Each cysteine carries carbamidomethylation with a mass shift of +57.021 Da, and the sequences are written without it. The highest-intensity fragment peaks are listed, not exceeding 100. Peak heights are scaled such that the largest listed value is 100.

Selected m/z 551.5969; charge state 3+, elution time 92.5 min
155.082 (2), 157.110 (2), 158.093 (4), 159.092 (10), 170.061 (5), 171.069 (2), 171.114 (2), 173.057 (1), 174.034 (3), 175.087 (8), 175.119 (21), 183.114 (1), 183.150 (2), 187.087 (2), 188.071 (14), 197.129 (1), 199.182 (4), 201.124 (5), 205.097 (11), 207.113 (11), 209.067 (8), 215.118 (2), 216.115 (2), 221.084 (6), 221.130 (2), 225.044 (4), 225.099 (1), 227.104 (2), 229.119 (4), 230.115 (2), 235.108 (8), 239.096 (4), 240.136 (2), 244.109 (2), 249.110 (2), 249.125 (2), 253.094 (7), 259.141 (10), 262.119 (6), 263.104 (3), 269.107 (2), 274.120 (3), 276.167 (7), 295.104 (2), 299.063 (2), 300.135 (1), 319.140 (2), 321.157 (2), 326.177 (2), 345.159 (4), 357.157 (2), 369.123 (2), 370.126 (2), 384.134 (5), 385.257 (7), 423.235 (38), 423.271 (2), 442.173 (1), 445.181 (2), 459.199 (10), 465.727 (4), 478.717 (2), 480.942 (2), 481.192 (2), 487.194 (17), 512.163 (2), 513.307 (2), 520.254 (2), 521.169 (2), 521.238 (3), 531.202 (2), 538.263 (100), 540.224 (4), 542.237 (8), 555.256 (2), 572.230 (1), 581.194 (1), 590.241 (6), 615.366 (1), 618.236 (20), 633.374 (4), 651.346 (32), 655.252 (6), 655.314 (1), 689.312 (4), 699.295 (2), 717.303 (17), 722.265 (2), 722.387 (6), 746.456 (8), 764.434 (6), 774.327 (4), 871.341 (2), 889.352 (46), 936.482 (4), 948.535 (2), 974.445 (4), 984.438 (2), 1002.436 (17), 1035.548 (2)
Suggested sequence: SFDHMVGDLIDFTR
P(correct): 0.99
PTMs: none
Formula: C73H109N19O23S
Calculated monoisotopic mass: 1651.7664 Da
Precursor mass error: +1.5 ppm
Intensity explained: 68%
Bond coverage: 11 of 13
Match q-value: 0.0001
From protein: Serine aminopeptidase S33 domain-containing protein (CHLRE_17g718600v5, A0A2K3CQ50)
Protein's organism: Chlamydomonas reinhardtii
Measured neutral mass: 1651.769 Da
Residues the ladder does not order: S1-F2, D3-H4
Matched peaks: 157.110 = y1-H2O, 158.093 = y1-NH3, 173.057 = internal-GD, 175.119 = y1, 201.124 = internal-DL-CO, 207.113 = a2, 221.130 = internal-FT-CO, 225.099 = internal-DH-CO, 229.119 = internal-DL, 235.108 = b2, 249.125 = internal-FT, 253.094 = internal-DH, 259.141 = y2-NH3, 263.104 = internal-FD, 269.107 = internal-HM, 276.167 = y2, 326.177 = y5^2+, 384.134 = internal-DHM, 423.235 = y3, 445.181 = b8^2+, 459.199 = a4, 487.194 = b4, 520.254 = y4-H2O, 521.238 = y4-NH3, 531.202 = internal-FDHM, 538.263 = y4, 590.241 = a5, 618.236 = b5, 651.346 = y5, 689.312 = b12^2+, 699.295 = b6-H2O, 717.303 = b6, 764.434 = y6, 774.327 = b7, 871.341 = b8-H2O, 889.352 = b8, 936.482 = y8, 974.445 = a9, 1002.436 = b9, 1035.548 = y9

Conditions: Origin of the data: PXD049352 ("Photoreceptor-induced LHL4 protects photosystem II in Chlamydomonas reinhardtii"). Sample species: Chlamydomonas reinhardtii. Mildly lysed cells crosslinked with DMTMM, thylakoids purified and separated by BN-PAGE; LHL4 bands excised, re-crosslinked, in-gel digested; 180 min LC gradient, Orbitrap Exploris 480, stepped HCD, charge 3-8. Enzyme used for proteolysis: trypsin. The measurements were made on Orbitrap Exploris 480.